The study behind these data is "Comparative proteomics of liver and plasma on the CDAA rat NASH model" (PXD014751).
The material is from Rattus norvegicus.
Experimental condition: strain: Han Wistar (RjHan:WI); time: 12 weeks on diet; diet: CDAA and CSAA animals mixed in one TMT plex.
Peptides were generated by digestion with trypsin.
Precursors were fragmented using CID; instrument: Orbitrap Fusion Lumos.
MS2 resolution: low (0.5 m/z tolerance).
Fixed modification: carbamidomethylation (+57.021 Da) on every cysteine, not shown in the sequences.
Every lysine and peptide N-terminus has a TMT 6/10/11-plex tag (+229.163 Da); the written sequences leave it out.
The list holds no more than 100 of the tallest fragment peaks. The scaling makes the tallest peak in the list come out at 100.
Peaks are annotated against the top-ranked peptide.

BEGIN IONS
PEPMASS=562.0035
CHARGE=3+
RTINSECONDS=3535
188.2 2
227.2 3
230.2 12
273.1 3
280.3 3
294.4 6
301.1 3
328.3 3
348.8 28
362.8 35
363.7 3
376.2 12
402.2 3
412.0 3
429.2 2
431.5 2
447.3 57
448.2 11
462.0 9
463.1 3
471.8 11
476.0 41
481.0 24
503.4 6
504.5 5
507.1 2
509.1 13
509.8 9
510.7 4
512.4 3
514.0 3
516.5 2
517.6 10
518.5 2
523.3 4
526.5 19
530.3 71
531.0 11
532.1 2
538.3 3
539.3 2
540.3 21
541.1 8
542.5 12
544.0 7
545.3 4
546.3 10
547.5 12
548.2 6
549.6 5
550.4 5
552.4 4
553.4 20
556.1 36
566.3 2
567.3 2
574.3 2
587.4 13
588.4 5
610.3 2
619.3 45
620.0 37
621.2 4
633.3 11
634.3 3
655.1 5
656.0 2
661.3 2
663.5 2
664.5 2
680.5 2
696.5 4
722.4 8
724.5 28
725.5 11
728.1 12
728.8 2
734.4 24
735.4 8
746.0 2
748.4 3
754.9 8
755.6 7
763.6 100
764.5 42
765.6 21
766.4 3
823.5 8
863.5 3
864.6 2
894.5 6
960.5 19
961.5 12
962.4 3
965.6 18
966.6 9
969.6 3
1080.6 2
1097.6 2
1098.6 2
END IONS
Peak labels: y1 = 376.2, y2 = 447.3, y4 = 633.3, y5 = 734.4, y6 = 863.5, y7 = 960.5, y7^2 = 481.0, y8 = 1097.6, b1 = 587.4, b2 = 724.5, b2^2 = 362.8, b4^2 = 476.0, b5^2 = 526.5, b7^2 = 619.3, y3-NH3 = 545.3, y7-H2O^2 = 471.8, y8-H2O^2 = 540.3, a2 = 696.5, prec-H2O^3 = 556.1, y2 isotope = 448.2, b1 isotope = 588.4, y4 isotope = 634.3, b2 isotope = 725.5, y5 isotope = 735.4, y7 isotope = 961.5
Top hit: KHPETADAK
Conf.: firm
Also possible: none close
Modifications: only the fixed ones | Calculated mass: 1682.9924 Da | Precursor error: -2.2 ppm | Matched intensity: 41% | Bond coverage: 7 of 8 | Neutral mass: 1682.989 Da | Residues whose order the peaks leave open: A6-D7